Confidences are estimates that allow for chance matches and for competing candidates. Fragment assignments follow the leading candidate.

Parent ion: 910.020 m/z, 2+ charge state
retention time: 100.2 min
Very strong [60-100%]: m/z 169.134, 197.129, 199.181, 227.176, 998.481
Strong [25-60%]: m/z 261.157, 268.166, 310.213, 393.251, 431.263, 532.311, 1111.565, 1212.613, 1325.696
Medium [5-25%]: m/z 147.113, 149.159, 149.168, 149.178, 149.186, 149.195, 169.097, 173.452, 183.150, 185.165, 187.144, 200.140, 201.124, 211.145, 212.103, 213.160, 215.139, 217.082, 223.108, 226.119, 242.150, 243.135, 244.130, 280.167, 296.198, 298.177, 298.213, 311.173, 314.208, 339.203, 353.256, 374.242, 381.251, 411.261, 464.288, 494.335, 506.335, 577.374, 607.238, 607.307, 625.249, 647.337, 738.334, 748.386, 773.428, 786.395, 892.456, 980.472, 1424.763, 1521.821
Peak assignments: y1 +K (147.113); y2 +N (261.157); y3 +I (374.242); y4 +G (431.263); y5 +T (532.311); y6 +D (647.337); y7 +T (748.386); y9 +SY (998.481); y10 +I (1111.565); y11 +T (1212.613); y12 +I (1325.696); y13 +V (1424.763); y14 +P (1521.821); b2 +II (227.176); b3 +A (298.213); b5 +PV (494.335); y2-NH3 (244.130); y9-H2O (980.472); a2 (199.181); int(AP) (169.097); int(PV-CO) (169.134); int(VI-CO) (185.165); int(IT-CO) (187.144); int(PV) (197.129); int(IS) (201.124); int(VI) (213.160); int(IT) (215.139); int(TD) (217.082); int(APV) (268.166); int(VIT-H2O) (296.198); int(PVI) (310.213); int(VIT) (314.208); int(IAPV) (381.251); int(PVIT) (411.261)
Peptide: IIAPVITISYTDTGINK [0.90]
Calculated monoisotopic mass: 1818.0139 Da
Matched intensity: 76%
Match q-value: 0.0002
Protein: Inner membrane protein CreD (HMPREF0397_1237, D5RDF2)
Residues: 67-83
Species: Fusobacterium nucleatum

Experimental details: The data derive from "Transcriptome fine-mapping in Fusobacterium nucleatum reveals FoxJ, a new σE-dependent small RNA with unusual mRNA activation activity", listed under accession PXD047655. The analysed material came from Fusobacterium nucleatum subsp. nucleatum ATCC 23726. Recorded for this sample: strain: ATCC 23726; material: cells; genome: NZ_CP028109.1. The proteins had been digested by trypsin. Tandem mass spectra were obtained on Orbitrap Fusion by means of HCD fragmentation.